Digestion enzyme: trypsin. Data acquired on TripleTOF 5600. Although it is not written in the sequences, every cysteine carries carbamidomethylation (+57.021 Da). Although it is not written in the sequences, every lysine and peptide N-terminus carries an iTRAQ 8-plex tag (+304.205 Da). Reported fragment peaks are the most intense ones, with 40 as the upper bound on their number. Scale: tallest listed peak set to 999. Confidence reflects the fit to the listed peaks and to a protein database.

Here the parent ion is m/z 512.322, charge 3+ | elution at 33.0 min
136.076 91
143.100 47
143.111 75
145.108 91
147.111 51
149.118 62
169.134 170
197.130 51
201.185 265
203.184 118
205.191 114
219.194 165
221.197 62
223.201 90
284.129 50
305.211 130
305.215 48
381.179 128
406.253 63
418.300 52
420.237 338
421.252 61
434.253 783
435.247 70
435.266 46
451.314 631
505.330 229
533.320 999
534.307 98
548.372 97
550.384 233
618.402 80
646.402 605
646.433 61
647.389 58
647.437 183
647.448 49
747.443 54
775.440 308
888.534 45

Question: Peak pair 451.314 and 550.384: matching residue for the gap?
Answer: They sit 99.070 apart, and that matches valine (V) (residue mass 99.068).

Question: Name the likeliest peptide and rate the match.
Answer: EVIELPVK
Probability: 99%
Alternatives: none

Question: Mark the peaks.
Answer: 305.211 is intact tag, 406.253 is a1, 434.253 is b1, 451.314 is y1, 505.330 is a2, 533.320 is b2, 550.384 is y2, 618.402 is a3, 646.402 is b3, 647.437 is y3, 775.440 is b4, 888.534 is b5

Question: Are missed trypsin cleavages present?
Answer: No.

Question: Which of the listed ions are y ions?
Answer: y1, y2 and y3.